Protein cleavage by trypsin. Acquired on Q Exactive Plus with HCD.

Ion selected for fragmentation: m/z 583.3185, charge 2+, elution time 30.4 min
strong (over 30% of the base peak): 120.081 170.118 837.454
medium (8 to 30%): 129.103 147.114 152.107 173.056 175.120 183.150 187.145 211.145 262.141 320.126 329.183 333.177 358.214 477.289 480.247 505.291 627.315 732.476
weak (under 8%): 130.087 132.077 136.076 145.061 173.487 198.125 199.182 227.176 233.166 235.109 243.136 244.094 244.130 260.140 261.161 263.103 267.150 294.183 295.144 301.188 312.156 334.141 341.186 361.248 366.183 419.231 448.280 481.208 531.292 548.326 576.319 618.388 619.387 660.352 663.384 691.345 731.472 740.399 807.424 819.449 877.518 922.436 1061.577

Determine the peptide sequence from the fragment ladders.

Precursor m/z 583.3185, charge 2+, neutral mass 1164.622 Da.

y-ion series, C-terminus onward, starting at 19.018 (water plus a proton):
y1 147.114: +128.096 = K
y2 262.141: +115.027 = D
y3 333.177: +71.036 = A
y4 480.247: +147.070 = F
y5 627.315: +147.068 = F
y6 740.399: +113.084 = L/I
y7 837.454: +97.055 = P
Taking the last y ion from MH+ leaves 328.18 = a gap, left open

The steps fix <328.18>PLFFADK, where a mass stands for residues that they leave open. Leu and Ile weigh the same, so both are written L.

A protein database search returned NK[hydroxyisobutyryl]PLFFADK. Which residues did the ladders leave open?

328.18 = NK[hydroxyisobutyryl] (calculated 328.175)
Total: 1164.618 Da calculated, 1164.622 Da from the precursor.

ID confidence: 0.90
Peak identities: imm. F (120.081), y1-H2O (129.103), y1-NH3 (130.087), y1 (147.114), y2-H2O (244.130), b4-H2O++ (261.161), y2 (262.141), a2 (301.188), b2-NH3 (312.156), b2 (329.183), y3 (333.177), internal FAD (334.141), internal PLF (358.214), internal FFA (366.183), y7++ (419.231), y4 (480.247), internal FFAD (481.208), internal PLFFA (576.319), y5 (627.315), internal PLFFAD (691.345), y6 (740.399), y7-H2O (819.449), y7 (837.454)